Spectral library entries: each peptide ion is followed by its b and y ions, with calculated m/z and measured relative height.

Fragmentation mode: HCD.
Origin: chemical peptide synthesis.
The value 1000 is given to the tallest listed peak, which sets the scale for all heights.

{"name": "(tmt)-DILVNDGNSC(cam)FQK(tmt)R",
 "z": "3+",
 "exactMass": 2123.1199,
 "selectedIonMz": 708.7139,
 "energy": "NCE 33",
 "MZ": [175.12,345.20,404.26,458.28,484.27,527.79,571.37,584.81,613.32,670.43,670.83,727.85,777.39,784.48,833.93,890.47,899.50,956.53,975.51,1054.57,1157.60,1225.63,1454.70],
 "intensity": [130,290,30,160,10,40,230,30,1000,190,60,100,120,60,130,120,290,30,110,10,20,10,20],
 "annotation": ["y1+","b1+","y4++","b2+","y5++","y6++","b3+","y7++","y8++","b4+","y9++","y10++","y11++","b5+","y12++","y13++","b6+","b7+","b13++","y6+","b9+","y8+","y10+"]}

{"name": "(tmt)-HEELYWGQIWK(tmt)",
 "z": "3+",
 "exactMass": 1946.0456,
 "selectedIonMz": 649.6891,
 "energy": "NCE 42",
 "MZ": [248.64,281.68,313.16,367.23,369.70,376.28,402.25,451.23,496.27,544.27,562.36,572.78,625.31,675.44,738.40,803.50,860.52,901.46,1087.54,1144.56],
 "intensity": [70,20,360,320,250,950,20,20,250,30,1000,120,700,190,510,20,80,270,10,40],
 "annotation": ["b2++","y2++","b3++","b1+","b4++","y1+","y4++","b5++","b2+","b6++","y2+","b7++","b3+","y3+","b4+","y4+","y5+","b5+","b6+","b7+"]}

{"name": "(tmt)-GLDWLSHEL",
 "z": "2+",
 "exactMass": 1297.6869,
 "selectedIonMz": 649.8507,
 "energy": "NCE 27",
 "MZ": [261.14,398.20,485.24,515.30,519.78,584.30,598.32,701.38,784.40,814.47,901.50,1038.56],
 "intensity": [10,170,120,140,340,1000,20,50,70,170,280,30],
 "annotation": ["y2+","y3+","y4+","b3+","b7++","b8++","y5+","b4+","y6+","b5+","b6+","b7+"]}

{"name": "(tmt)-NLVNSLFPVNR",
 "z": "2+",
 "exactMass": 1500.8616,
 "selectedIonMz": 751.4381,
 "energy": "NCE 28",
 "MZ": [175.12,289.16,344.21,388.23,457.30,485.28,556.37,632.35,670.41,745.44,757.44,832.47,870.52,946.51,1017.59,1045.58,1158.66,1213.71,1327.76],
 "intensity": [667,105,754,35,825,930,790,351,298,193,281,211,509,597,1000,404,246,105,158],
 "annotation": ["y1+","y2+","b1+","y3+","b2+","y4+","b3+","y5+","b4+","y6+","b5+","y7+","b6+","y8+","b7+","y9+","y10+","b9+","b10+"]}

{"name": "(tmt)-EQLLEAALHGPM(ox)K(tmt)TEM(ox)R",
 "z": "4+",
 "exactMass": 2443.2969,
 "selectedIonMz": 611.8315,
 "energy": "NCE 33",
 "MZ": [175.12,322.15,449.90,487.27,487.59,534.95,577.30,600.36,605.81,617.85,646.36,674.34,708.39,713.44,730.88,757.40,766.40,801.92,842.48,866.44,913.52,984.56,1097.64],
 "intensity": [150,150,550,500,50,200,250,950,1000,400,250,800,150,350,250,100,200,200,500,200,250,550,300],
 "annotation": ["y1+","y2+","y9+++","b2+","y10+++","y12+++","y7++","b3+","y8++","b9++","b10++","y9++","b15+++","b4+","y10++","b16+++","y11++","y12++","b5+","y13++","b6+","b7+","b8+"]}

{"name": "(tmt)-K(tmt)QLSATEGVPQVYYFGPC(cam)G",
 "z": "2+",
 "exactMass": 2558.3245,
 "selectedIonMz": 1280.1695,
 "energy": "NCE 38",
 "MZ": [236.07,333.12,390.14,537.21,587.43,686.91,700.28,715.49,735.44,799.47,828.57,849.00,915.60,930.54,986.64,1087.69,1216.73,1273.75,1372.82,1597.93],
 "intensity": [470,1000,450,130,290,730,40,250,50,250,230,80,200,30,150,110,240,640,500,40],
 "annotation": ["y2+","y3+","y4+","y5+","b1+","b9++","y6+","b2+","b10++","b11++","b3+","b12++","b4+","b13++","b5+","b6+","b7+","b8+","b9+","b11+"]}

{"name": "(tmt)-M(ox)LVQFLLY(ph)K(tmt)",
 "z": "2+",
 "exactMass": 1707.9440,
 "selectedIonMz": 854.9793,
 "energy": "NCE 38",
 "MZ": [376.28,377.21,490.29,589.36,619.31,717.42,732.39,845.47,864.49,977.57,992.54,1090.65,1120.60,1219.67,1332.75],
 "intensity": [1000,520,330,270,740,210,640,650,140,100,590,120,90,220,190],
 "annotation": ["y1+","b1+","b2+","b3+","y2+","b4+","y3+","y4+","b5+","b6+","y5+","b7+","y6+","y7+","y8+"]}

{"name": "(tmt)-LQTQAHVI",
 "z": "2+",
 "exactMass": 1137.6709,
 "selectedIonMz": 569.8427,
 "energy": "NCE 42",
 "MZ": [132.10,231.17,343.25,368.23,439.27,454.76,471.31,504.30,572.36,700.42,771.46,908.52],
 "intensity": [20,50,150,40,10,110,280,10,230,850,1000,20],
 "annotation": ["y1+","y2+","b1+","y3+","y4+","b6++","b2+","b7++","b3+","b4+","b5+","b6+"]}

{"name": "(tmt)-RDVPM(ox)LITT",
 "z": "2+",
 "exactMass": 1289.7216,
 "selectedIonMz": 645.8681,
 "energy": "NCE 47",
 "MZ": [120.07,221.11,349.21,386.27,422.73,447.28,479.27,501.30,600.37,697.42,844.45,957.54,1070.62],
 "intensity": [177,141,1000,165,577,235,35,494,212,141,188,24,24],
 "annotation": ["y1+","y2+","b4++","b1+","b5++","y4+","b6++","b2+","b3+","b4+","b5+","b6+","b7+"]}

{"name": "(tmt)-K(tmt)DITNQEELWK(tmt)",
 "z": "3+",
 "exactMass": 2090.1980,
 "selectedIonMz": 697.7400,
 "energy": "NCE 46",
 "MZ": [294.22,351.73,376.28,408.27,458.80,515.82,562.36,579.85,587.43,644.37,675.44,702.46,708.89,804.48,815.54,916.59,933.52,1030.63,1158.69,1175.63],
 "intensity": [30,1000,470,100,100,170,340,120,70,100,110,270,20,60,40,30,30,70,20,10],
 "annotation": ["b1++","b2++","y1+","b3++","b4++","b5++","y2+","b6++","b1+","b7++","y3+","b2+","b8++","y4+","b3+","b4+","y5+","b5+","b6+","y7+"]}

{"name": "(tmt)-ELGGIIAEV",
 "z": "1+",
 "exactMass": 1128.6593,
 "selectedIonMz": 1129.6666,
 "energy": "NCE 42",
 "MZ": [359.21,472.30,529.32,586.34,699.42,812.51],
 "intensity": [900,230,460,1000,210,50],
 "annotation": ["b1+","b2+","b3+","b4+","b5+","b6+"]}